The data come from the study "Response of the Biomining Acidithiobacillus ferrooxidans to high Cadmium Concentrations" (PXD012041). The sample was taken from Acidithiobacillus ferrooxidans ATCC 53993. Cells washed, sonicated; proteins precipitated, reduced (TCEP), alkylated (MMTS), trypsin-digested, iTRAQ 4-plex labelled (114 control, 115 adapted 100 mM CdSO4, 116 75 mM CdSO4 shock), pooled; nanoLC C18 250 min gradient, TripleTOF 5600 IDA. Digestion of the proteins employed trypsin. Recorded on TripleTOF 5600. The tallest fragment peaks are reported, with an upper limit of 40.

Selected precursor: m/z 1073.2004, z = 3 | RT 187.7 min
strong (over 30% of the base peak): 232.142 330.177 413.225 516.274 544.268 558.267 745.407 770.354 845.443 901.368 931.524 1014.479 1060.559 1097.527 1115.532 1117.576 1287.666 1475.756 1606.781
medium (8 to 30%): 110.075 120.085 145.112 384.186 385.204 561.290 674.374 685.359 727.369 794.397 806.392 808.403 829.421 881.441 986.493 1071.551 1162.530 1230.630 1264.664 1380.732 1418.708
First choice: (itraq4)-GGPGMPEMLTPTANIMGMGLGESVALITDGR - 0.99
Mods: an iTRAQ 4-plex tag on the N-terminus | Theoretical neutral mass: 3216.5773 Da | Error: +0.6 ppm | Intensity explained: 61% | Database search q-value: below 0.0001 | Protein: Dihydroxy-acid dehydratase (ilvD, A0A2W1KKA0) | Protein positions: 441-471 | Organism: Acidithiobacillus ferrooxidans | Observed mass: 3216.579 Da
Explained peaks:
ion	m/z
y2+	232.14
int. PTAN	384.19
b4+	413.23
b5+	544.27
y5+	561.29
y6+	674.37
y7+	745.41
b7+	770.35
y9+	931.52
b9+	1014.48
y10+	1060.56
b10-H2O+	1097.53
b10+	1115.53
y11+	1117.58
y13+	1287.67
y14+	1418.71
y15+	1475.76
y16+	1606.78